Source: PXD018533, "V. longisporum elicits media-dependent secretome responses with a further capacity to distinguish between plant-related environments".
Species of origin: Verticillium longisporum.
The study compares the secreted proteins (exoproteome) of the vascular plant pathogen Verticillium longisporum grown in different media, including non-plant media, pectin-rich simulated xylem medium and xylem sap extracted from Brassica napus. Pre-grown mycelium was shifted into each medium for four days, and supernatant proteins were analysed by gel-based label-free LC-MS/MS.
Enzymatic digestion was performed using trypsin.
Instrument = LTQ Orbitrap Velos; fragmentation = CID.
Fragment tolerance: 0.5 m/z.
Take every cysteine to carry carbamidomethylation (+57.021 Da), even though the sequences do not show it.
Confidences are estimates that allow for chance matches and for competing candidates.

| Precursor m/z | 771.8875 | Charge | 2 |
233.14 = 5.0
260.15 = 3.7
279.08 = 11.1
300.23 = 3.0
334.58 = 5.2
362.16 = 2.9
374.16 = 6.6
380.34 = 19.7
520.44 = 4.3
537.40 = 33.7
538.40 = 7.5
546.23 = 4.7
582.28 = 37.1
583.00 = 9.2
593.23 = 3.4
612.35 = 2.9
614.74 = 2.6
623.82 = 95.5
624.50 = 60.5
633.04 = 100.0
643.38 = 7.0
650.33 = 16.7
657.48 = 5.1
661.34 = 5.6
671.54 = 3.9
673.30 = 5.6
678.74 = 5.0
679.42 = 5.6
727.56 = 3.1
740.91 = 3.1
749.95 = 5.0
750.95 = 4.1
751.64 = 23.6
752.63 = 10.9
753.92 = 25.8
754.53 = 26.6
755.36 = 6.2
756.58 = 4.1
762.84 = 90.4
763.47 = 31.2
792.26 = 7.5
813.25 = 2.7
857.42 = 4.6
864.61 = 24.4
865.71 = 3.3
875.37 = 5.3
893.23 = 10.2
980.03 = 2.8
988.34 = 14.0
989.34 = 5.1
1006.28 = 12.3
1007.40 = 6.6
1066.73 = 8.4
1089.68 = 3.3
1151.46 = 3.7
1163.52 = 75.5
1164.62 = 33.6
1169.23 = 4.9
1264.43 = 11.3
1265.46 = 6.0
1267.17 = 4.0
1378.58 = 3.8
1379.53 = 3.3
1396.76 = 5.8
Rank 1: YDTPSDLTIYNLK, 99%
PTMs: none
Chemical formula: C70H107N15O24
Theoretical neutral mass: 1541.7613 Da
Precursor error: -0.6 ppm
Intensity explained: 73%
Observed mass: 1541.760 Da
Order not fixed by the main ion series: Y1-D2, S5-D6
Identified fragments:
233.14 = 5.0 (unknown)
260.15 = 3.7 (y2)
279.08 = 11.1 (b2)
300.23 = 3.0 (unknown)
334.58 = 5.2 (unknown)
362.16 = 2.9 (b3-H2O)
374.16 = 6.6 (y3)
380.34 = 19.7 (b3)
520.44 = 4.3 (unknown)
537.40 = 33.7 (y4)
538.40 = 7.5 (y4 isotope)
546.23 = 4.7 (b5-H2O)
582.28 = 37.1 (y10++)
583.00 = 9.2 (unknown)
593.23 = 3.4 (unknown)
612.35 = 2.9 (unknown)
614.74 = 2.6 (unknown)
623.82 = 95.5 (y11-H2O++)
624.50 = 60.5 (unknown)
633.04 = 100.0 (y11++)
643.38 = 7.0 (unknown)
650.33 = 16.7 (y5)
657.48 = 5.1 (unknown)
661.34 = 5.6 (b6-H2O)
671.54 = 3.9 (unknown)
673.30 = 5.6 (unknown)
678.74 = 5.0 (unknown)
679.42 = 5.6 (b6)
727.56 = 3.1 (unknown)
740.91 = 3.1 (unknown)
749.95 = 5.0 (unknown)
750.95 = 4.1 (unknown)
751.64 = 23.6 (y6)
752.63 = 10.9 (y6 isotope)
753.92 = 25.8 (unknown)
754.53 = 26.6 (unknown)
755.36 = 6.2 (unknown)
756.58 = 4.1 (unknown)
762.84 = 90.4 (parent-H2O++)
763.47 = 31.2 (unknown)
792.26 = 7.5 (b7)
813.25 = 2.7 (unknown)
857.42 = 4.6 (unknown)
864.61 = 24.4 (y7)
865.71 = 3.3 (y7 isotope)
875.37 = 5.3 (b8-H2O)
893.23 = 10.2 (b8)
980.03 = 2.8 (unknown)
988.34 = 14.0 (b9-H2O)
989.34 = 5.1 (b9-H2O isotope)
1006.28 = 12.3 (b9)
1007.40 = 6.6 (b9 isotope)
1066.73 = 8.4 (y9)
1089.68 = 3.3 (unknown)
1151.46 = 3.7 (b10-H2O)
1163.52 = 75.5 (y10)
1164.62 = 33.6 (y10 isotope)
1169.23 = 4.9 (unknown)
1264.43 = 11.3 (y11)
1265.46 = 6.0 (unknown)
1267.17 = 4.0 (unknown)
1378.58 = 3.8 (b12-H2O)
1379.53 = 3.3 (unknown)
1396.76 = 5.8 (b12)